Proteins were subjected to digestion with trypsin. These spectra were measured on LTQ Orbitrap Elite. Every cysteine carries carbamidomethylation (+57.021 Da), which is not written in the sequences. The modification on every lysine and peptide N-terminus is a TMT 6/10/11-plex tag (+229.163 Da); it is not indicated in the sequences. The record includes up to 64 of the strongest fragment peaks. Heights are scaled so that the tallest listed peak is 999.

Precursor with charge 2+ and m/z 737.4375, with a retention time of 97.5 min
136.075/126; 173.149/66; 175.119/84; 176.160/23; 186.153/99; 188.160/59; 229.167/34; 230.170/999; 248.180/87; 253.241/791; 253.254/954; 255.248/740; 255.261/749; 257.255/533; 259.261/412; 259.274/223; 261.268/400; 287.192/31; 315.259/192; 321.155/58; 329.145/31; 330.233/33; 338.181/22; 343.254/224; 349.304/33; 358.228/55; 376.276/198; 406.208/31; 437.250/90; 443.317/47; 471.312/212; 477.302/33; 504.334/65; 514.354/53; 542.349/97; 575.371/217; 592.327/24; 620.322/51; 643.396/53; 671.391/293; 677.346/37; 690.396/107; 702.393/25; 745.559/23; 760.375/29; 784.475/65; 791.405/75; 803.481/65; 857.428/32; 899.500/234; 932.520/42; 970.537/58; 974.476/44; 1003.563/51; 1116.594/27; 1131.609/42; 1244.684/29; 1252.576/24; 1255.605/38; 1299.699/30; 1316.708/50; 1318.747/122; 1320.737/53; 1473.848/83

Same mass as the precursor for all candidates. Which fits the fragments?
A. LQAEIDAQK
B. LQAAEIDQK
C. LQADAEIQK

A. A count of matched b and y ions gives 15 for A, 9 for B and 9 for C.

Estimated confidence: secure
Peak identities: 230.170 = cleaved tag, 315.259 = a1, 329.145 = internal QAE, 343.254 = b1, 376.276 = y1, 443.317 = a2, 471.312 = b2, 504.334 = y2, 514.354 = a3, 542.349 = b3, 575.371 = y3, 643.396 = a4, 671.391 = b4, 690.396 = y4, 784.475 = b5, 803.481 = y5, 899.500 = b6, 932.520 = y6, 970.537 = b7, 1003.563 = y7, 1131.609 = y8